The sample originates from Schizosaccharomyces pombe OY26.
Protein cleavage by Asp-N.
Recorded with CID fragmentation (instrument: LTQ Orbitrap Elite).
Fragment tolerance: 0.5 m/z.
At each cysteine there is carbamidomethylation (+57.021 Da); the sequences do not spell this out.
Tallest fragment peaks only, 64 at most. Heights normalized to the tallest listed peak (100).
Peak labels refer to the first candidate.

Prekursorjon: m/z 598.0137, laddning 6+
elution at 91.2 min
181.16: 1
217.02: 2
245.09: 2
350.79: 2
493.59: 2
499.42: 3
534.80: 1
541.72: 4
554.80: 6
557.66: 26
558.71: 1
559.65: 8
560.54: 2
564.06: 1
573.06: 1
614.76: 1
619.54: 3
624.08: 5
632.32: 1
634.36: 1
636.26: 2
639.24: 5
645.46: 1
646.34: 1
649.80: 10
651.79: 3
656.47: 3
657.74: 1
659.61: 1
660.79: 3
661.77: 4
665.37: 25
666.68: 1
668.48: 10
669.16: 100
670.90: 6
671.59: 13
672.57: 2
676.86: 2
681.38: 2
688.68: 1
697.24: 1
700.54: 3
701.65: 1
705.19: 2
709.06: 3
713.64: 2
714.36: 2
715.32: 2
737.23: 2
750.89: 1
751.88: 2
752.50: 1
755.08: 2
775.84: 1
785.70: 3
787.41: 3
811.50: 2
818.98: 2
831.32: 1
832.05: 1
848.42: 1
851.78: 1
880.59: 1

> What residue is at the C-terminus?
K, that is, lysine.

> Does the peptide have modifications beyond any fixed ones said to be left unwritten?
No, there is none to report.

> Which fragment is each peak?
y_6	700.54
y_7	787.41
y_21^3	785.70
b_2	245.09
a_2	217.02
y_6 M+1	701.65

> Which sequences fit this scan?
DEPPKALEVLHTLVAQKLKKSIEEVSPQKSIK
Est. probability: 99%
Other candidates: -

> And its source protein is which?
Fatty acid synthase subunit alpha (fas2, Q10289), residues 142 to 173.

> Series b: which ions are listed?
b2.

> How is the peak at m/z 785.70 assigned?
Ion: y_21^3. m/z: 785.70. Corresponds to the last 21 residues (TLVAQKLKKSIEEVSPQKSIK), charge 3+.

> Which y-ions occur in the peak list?
y6, y7 and y21.